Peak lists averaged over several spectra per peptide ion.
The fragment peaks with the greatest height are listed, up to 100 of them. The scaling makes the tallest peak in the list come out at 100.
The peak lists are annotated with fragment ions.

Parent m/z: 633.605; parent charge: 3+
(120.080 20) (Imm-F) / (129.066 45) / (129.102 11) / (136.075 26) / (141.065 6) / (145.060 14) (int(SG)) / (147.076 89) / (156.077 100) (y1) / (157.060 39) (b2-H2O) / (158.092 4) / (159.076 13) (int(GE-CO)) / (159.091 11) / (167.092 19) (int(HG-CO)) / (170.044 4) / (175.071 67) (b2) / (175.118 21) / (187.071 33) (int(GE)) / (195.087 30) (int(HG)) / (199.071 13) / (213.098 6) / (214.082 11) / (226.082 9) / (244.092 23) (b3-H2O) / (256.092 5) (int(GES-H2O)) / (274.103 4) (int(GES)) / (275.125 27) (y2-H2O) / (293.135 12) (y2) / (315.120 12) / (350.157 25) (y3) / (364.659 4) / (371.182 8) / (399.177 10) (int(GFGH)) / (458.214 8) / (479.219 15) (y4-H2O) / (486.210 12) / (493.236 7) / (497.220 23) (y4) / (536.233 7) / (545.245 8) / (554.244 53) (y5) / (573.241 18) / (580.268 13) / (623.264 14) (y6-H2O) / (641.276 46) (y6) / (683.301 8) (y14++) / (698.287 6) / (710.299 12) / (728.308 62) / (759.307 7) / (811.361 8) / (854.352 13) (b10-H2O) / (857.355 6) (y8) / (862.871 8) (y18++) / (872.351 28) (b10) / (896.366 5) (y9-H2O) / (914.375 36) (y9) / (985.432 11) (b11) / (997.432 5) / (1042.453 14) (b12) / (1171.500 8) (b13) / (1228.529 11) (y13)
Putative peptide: SSSSGQHGSGLGESSGFGHH
Reliability: very strong
Monoisotopic mass: 1897.7939 Da
Explained intensity: 62%
Bonds covered: 13 of 19
Protein's organism: Homo sapiens
Residues the ladder does not order: S3-Q6, G8-G10

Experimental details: The sample was obtained from Homo sapiens. The technique used to fragment the peptides was HCD.